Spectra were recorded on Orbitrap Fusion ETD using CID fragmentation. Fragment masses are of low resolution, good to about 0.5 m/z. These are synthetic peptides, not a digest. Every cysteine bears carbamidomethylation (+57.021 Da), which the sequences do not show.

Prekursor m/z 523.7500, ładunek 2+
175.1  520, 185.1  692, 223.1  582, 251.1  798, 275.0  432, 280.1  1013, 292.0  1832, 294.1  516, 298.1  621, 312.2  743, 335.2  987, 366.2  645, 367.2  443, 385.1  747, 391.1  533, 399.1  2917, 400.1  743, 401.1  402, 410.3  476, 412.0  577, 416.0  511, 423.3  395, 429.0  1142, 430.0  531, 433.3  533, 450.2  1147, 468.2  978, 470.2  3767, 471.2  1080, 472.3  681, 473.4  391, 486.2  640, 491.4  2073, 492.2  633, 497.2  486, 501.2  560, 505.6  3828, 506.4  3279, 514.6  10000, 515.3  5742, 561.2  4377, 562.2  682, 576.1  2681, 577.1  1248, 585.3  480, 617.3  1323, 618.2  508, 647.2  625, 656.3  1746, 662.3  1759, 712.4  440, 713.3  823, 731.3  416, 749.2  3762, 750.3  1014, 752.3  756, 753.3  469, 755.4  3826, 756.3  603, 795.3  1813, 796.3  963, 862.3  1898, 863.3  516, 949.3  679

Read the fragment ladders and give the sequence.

Neutral mass 1045.485 Da (precursor m/z 523.7500, 2+).

y series, reading in from the C-terminus, initial value water plus a proton (19.018):
y1 175.1: +156.1 = R
y2 335.2: +160.1 = C(+57.02)
y4 561.2: +226.0 = a gap that could be E + P, or L/I + L/I
y5 662.3: +101.1 = T
y6 749.2: +86.9 = S
y7 862.3: +113.1 = L/I
y8 949.3: +87.0 = S
Gap between the last y ion and the whole peptide (MH+): 97.2 = P

b ladder, starting at 1.007 for a proton, read from the N-terminus:
b2 185.1: +184.1 = a gap that could be A + L/I, or P + S
b3 298.1: +113.0 = L/I
b4 385.1: +87.0 = S
b5 486.2: +101.1 = T
b7 712.4: +226.2 = a gap that could be E + P, or L/I + L/I
From the last b ion to the whole peptide (MH+, less water): 316.1 = a gap that could be C(+57.02) + R

From these steps alone: PSLST[gap 226.2]CR. Any L could be I.

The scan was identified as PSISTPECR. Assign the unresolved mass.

226.2 = PE (calculated 226.095)
Peptide mass: 1045.486 Da (calculated).

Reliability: near certain, 99%
Peak labels:
514.6,precursor-H2O++
561.2,y4
749.2,y6
862.3,y7
662.3,y5
750.3,y6 isotope
280.1,b3-H2O
335.2,y2
468.2,b5-H2O
385.1,b4
185.1,b2
562.2,y4 isotope
949.3,y8
486.2,b5
298.1,b3
175.1,y1
863.3,y7 isotope
712.4,b7
731.3,y6-H2O